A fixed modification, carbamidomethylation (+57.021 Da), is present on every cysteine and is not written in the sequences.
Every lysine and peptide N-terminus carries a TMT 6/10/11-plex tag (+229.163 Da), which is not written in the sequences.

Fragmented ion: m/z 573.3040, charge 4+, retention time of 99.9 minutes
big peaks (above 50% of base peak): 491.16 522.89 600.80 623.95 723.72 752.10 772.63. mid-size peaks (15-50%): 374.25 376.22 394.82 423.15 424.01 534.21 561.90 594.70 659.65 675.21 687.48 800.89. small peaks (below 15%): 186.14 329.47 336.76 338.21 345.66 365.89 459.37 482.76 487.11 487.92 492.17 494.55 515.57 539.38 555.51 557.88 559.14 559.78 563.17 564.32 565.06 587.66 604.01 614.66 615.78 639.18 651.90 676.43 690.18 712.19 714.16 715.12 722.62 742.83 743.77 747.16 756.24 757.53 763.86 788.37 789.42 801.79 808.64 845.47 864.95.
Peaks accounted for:
y4^2+: 345.66
b2 or y5^2+: 374.25
y1: 376.22
b6^2+: 394.82
y7^2+: 459.37
y2: 491.16
y2 13C: 492.17
b9^2+: 522.89
y9^2+: 559.14
b10^2+: 587.66
y10^2+: 623.95
b11^2+: 651.90
y11^2+: 659.65
b5: 675.21
b12^2+: 687.48
y4: 690.18
y12^2+: 723.72
y5: 747.16
y13^2+: 752.10
b14^2+: 772.63
b6: 788.37
b6 13C: 789.42
b15^2+: 800.89
y14^2+: 808.64
b7: 845.47
b16^2+: 864.95
Rank 1: SGETALGQAEEAAVGQADK [99%]
Mods: only the fixed ones
Formula: C90[13C]8H162N24[15N]2O36
Error: +0.6 ppm
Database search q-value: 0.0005
From protein: A-kinase anchor protein 5 (Akap5, D3YVF0)
Taxon: Mus musculus
Neutral mass: 2289.187 Da
Order not shown by the fragments: S1-A5, A13-V14

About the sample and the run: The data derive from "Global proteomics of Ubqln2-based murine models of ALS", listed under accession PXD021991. Species in the dataset: Homo sapiens and Mus musculus. The study asks how loss or mutation of the proteasome shuttle UBQLN2, linked to familial ALS/FTD, changes the proteome of mouse neural tissue. This dataset is one TMT10-plex of hippocampus from Ubqln2 knockout and wild-type littermate male mice. It was split into 12 high-pH reversed-phase fractions, each analysed by SPS-MS3. The sample: material: hippocampus; tmt channels: Ubqln2 knockout and wild type littermates mixed; method: TMT10-plex SPS-MS3, Orbitrap Fusion; fraction: 6. Digestion enzyme: trypsin. Fragment ions were generated by CID. Fragment tolerance: 0.5 m/z.